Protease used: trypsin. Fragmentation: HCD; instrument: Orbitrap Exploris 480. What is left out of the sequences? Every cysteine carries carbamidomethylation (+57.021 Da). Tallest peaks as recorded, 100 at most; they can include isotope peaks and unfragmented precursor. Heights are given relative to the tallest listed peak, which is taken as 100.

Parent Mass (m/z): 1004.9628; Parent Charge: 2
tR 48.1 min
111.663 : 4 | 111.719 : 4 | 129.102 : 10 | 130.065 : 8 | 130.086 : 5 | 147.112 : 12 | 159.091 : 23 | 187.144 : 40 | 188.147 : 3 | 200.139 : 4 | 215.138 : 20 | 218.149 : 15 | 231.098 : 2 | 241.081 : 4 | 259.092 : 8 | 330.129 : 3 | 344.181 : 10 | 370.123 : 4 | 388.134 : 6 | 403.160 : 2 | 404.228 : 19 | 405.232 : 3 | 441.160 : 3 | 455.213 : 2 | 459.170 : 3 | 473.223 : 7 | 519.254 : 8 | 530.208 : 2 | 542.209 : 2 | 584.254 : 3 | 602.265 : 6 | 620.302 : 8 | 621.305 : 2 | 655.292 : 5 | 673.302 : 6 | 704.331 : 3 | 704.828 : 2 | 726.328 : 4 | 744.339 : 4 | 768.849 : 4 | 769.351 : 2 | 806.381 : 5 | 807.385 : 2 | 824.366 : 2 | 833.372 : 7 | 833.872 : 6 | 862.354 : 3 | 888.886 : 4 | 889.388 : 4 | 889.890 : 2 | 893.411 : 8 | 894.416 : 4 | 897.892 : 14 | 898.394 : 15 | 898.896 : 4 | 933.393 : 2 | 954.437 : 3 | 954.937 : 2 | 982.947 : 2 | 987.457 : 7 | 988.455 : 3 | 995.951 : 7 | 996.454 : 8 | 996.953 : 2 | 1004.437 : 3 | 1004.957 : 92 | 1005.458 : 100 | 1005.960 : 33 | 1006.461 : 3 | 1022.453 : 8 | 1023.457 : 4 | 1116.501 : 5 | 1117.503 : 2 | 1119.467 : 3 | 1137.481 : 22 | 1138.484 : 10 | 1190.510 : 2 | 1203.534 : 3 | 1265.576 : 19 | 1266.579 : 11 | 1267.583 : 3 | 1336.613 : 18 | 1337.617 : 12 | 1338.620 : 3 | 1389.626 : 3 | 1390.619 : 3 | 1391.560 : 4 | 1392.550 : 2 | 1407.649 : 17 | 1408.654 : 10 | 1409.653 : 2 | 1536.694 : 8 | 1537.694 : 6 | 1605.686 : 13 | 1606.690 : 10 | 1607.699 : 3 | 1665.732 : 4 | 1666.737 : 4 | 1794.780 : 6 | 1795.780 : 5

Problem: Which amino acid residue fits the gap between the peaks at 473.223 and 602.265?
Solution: The separation is 129.042, consistent with glutamate (E) at residue mass 129.043.

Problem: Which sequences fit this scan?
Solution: {"TIEEEAAKDESWTDWAK": "99%"}

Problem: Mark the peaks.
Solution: [(147.112, "y1"), (218.149, "y2"), (404.228, "y3"), (519.254, "y4"), (620.302, "y5"), (806.381, "y6"), (893.411, "y7"), (1022.453, "y8"), (1137.481, "y9"), (1265.576, "y10"), (1336.613, "y11"), (1407.649, "y12"), (704.331, "y12²⁺"), (1536.694, "y13"), (768.849, "y13²⁺"), (1665.732, "y14"), (833.372, "y14²⁺"), (1794.780, "y15"), (897.892, "y15²⁺"), (954.437, "y16²⁺"), (215.138, "b2"), (344.181, "b3"), (473.223, "b4"), (602.265, "b5"), (673.302, "b6"), (744.339, "b7"), (987.457, "b9"), (1116.501, "b10"), (1203.534, "b11"), (1605.686, "b14"), (129.102, "y1-H2O"), (130.086, "y1-NH3"), (200.139, "y2-H2O"), (1119.467, "y9-H2O"), (1390.619, "y12-NH3"), (824.366, "y14-H2O²⁺"), (888.886, "y15-H2O²⁺"), (455.213, "b4-H2O"), (584.254, "b5-H2O"), (655.292, "b6-H2O"), (726.328, "b7-H2O"), (187.144, "a2"), (995.951, "precursor-H2O²⁺"), (1004.957, "precursor²⁺"), (231.098, "internal-EE-CO"), (241.081, "internal-EE-H2O"), (259.092, "internal-EE"), (330.129, "internal-EEA"), (370.123, "internal-EEE-H2O"), (388.134, "internal-EEE"), (403.160, "internal-ESW"), (459.170, "internal-EEEA"), (159.091, "W immonium"), (188.147, "a2 iso1"), (405.232, "y3 iso1"), (621.305, "y5 iso1"), (704.828, "y12²⁺ iso1"), (769.351, "y13²⁺ iso1"), (807.385, "y6 iso1"), (833.872, "y14²⁺ iso1"), (889.388, "y15-H2O²⁺ iso1"), (889.890, "y15-H2O²⁺ iso2"), (894.416, "y7 iso1"), (898.394, "y15²⁺ iso1"), (898.896, "y15²⁺ iso2"), (954.937, "y16²⁺ iso1"), (988.455, "b9 iso1"), (996.454, "precursor-H2O²⁺ iso1"), (996.953, "precursor-H2O²⁺ iso2"), (1005.458, "precursor²⁺ iso1"), (1005.960, "precursor²⁺ iso2"), (1006.461, "precursor²⁺ iso3"), (1023.457, "y8 iso1"), (1117.503, "b10 iso1"), (1138.484, "y9 iso1"), (1266.579, "y10 iso1"), (1267.583, "y10 iso2"), (1337.617, "y11 iso1"), (1338.620, "y11 iso2"), (1408.654, "y12 iso1"), (1409.653, "y12 iso2"), (1537.694, "y13 iso1"), (1606.690, "b14 iso1"), (1607.699, "b14 iso2"), (1666.737, "y14 iso1"), (1795.780, "y15 iso1")]

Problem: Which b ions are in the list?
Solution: b2, b3, b4, b5, b6, b7, b9, b10, b11 and b14.

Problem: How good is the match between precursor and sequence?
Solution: That is an error of +2.4 ppm, since the calculated m/z is 1004.9604.

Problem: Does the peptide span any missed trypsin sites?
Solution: 1 altogether: after K8.